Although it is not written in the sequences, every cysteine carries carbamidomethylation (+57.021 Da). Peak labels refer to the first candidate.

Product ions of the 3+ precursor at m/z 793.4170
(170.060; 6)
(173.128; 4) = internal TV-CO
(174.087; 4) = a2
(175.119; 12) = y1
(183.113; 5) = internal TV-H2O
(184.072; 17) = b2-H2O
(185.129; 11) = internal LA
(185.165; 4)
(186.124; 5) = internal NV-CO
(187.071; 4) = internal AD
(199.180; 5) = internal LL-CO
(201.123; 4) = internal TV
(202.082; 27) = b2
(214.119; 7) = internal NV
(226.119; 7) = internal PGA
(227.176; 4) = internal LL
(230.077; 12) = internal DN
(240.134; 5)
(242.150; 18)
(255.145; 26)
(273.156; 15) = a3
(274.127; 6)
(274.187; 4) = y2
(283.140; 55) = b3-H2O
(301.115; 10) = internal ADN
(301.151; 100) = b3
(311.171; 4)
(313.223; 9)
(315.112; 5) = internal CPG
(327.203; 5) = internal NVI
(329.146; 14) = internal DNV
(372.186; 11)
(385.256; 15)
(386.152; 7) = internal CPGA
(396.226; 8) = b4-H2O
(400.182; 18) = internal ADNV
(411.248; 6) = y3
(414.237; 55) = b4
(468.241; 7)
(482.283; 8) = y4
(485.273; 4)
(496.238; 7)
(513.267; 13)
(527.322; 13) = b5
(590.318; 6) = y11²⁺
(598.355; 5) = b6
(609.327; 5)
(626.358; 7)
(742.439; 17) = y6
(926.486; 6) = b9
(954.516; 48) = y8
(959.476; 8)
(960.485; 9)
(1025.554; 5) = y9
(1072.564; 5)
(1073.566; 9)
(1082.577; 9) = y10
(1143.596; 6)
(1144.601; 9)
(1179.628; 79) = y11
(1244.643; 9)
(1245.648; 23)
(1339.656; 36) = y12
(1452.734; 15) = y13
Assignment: (carb)-GTVLLADNVICPGAPDFLAHVR
Assignment confidence: 99%
PTMs: carbamylation on the N-terminus | Chemical formula: C105H168N30O31S | Calculated mass: 2377.2213 Da | Explained intensity: 75% | Backbone bonds with an ion: 16 of 21 | Taxon: Homo sapiens | Residues the ladder does not order: G1-T2, D7-V9, P15-D16, F17-L18

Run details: The biological source of the sample is Homo sapiens. The sample: material: cell line; strain: OVCAR3. Proteolytic enzyme: trypsin. How were the ions fragmented? By HCD.